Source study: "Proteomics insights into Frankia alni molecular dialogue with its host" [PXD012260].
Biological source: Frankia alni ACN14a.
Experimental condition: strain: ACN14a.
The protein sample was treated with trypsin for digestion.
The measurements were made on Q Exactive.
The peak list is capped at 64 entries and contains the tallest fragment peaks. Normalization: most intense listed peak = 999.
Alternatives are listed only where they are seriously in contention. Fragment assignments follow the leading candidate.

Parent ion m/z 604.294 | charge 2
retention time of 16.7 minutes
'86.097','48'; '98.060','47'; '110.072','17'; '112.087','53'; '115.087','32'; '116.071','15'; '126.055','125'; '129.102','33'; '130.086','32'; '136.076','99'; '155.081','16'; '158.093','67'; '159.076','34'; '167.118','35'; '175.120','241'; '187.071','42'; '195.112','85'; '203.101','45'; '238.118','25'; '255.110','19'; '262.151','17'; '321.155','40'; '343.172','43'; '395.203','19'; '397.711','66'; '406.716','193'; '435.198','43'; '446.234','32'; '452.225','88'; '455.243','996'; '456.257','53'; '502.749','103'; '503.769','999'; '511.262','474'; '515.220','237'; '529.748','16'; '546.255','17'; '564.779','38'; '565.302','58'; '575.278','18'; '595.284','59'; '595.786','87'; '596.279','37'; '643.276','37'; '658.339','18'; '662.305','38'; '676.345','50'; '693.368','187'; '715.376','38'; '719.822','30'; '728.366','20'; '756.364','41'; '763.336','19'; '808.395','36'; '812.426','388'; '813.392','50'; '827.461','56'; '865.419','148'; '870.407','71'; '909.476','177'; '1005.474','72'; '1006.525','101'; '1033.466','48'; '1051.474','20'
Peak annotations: 175.12 (y1), 395.20 (y3), 452.23 (y4), 693.37 (y6), 808.40 (y7), 865.42 (y8), 511.26 (y9(2+)), 187.07 (b2), 343.17 (b3), 515.22 (b5), 643.28 (b6), 756.36 (b7), 813.39 (b8), 870.41 (b9), 1033.47 (b10), 158.09 (y1-NH3), 321.16 (y2-NH3), 435.20 (y4-NH3), 676.35 (y6-NH3), 502.75 (y9-NH3(2+)), 159.08 (a2), 728.37 (a7), 1005.47 (a10), 595.28 (precursor-H2O(2+)), 595.79 (precursor-NH3(2+)), 86.10 (imm L/I), 112.09 (imm R-NH3), 136.08 (imm Y)
Candidate sequences:
#1 ADRGDQLGGYR 0.99
Mods: none
Elemental formula: C49H78N18O18
Monoisotopic mass: 1206.5741 Da
Matched intensity: 39%
Cleavages seen: 9 of 10
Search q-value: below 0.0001
Protein's organism: Frankia alni
Probable second peptide in the scan: TTPPPGTTPPSR [z=2] - 203.10 (b2), 262.15 (y2), 456.26 (y4), 715.38 (y7), 812.43 (y8), 909.48 (y9), 1006.53 (y10)